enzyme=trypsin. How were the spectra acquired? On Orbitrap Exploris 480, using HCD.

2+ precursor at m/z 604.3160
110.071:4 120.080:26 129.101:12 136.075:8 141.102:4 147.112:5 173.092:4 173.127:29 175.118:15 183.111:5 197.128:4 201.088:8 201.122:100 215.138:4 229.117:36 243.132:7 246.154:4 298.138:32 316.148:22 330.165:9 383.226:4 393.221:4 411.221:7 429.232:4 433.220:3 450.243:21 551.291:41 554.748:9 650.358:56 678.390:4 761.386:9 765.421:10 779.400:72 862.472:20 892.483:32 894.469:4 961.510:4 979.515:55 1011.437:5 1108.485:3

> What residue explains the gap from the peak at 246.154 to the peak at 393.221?
The distance between the peaks is 147.067, which fits the residue mass of phenylalanine (F), 147.068.

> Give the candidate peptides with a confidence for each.
DLSLEVTGFAR 0.99

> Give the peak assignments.
201.122 = a2, 779.400 = y7, 650.358 = y6, 979.515 = y9, 551.291 = y5, 229.117 = b2, 892.483 = y8, 298.138 = b3-H2O, 120.080 = imm F, 316.148 = b3, 450.243 = y4, 175.118 = y1, 761.386 = y7-H2O, 330.165 = SLE internal, 411.221 = b4-H2O, 243.132 = LE internal, 961.510 = y9-H2O, 215.138 = LE-CO internal, 246.154 = y2, 429.232 = b4, 393.221 = y3, 433.220 = y4-NH3

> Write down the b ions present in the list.
b2, b3 and b4.

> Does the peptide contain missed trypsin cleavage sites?
No missed cleavages.

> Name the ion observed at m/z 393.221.
The ion y3 accounts for m/z 393.221: the last 3 residues (FAR), charge 1+.